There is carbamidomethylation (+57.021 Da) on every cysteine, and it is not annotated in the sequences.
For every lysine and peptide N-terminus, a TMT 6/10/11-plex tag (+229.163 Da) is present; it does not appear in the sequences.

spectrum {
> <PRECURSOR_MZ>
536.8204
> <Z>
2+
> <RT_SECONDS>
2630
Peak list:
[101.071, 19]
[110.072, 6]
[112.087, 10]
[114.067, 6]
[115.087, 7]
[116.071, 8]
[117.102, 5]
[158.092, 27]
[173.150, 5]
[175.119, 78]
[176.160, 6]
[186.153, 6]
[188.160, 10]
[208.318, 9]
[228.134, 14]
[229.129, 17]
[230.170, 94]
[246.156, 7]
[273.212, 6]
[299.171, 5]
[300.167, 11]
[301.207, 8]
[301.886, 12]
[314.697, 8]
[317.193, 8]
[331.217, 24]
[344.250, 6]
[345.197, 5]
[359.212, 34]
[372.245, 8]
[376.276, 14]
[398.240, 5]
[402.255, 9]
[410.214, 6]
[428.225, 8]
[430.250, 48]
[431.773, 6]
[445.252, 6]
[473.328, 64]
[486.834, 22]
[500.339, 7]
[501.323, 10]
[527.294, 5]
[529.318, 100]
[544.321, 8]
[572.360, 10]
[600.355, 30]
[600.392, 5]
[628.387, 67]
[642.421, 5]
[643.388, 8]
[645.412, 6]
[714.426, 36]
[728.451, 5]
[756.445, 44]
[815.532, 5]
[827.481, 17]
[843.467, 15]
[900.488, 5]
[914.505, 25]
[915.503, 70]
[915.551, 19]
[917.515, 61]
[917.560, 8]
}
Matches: {"EAVVQAAR": "99%"}
Share of listed intensity explained: 59% | Bond coverage: 7 of 7 | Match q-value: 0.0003 | From protein: Catenin alpha-3 (Ctnna3, Q65CL1) | Position in protein: 119-126 | Order not shown by the fragments: none
Assignments: 101.071 imm(Q), 112.087 imm(R-NH3), 158.092 y1-NH3, 175.119 y1, 228.134 internal VQ, 229.129 y2-NH3, 230.170 tag ion, 246.156 y2, 299.171 internal VQA, 300.167 y3-NH3, 317.193 y3, 331.217 a1, 359.212 b1, 398.240 internal AVVQ, 402.255 a2, 428.225 y4-NH3, 430.250 b2, 445.252 y4, 501.323 a3, 527.294 y5-NH3, 529.318 b3, 544.321 y5, 600.392 a4, 628.387 b4, 643.388 y6, 714.426 y7, 728.451 a5, 756.445 b5, 827.481 b6

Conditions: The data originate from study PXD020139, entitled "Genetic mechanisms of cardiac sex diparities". Organism(s): Mus musculus. Recorded for this sample: material: heart; mixed conditions: sexes and strains or genotypes in one TMT set; fraction: 3. Enzymatic digestion was performed using trypsin. How were the spectra acquired? On Q Exactive HF, using HCD.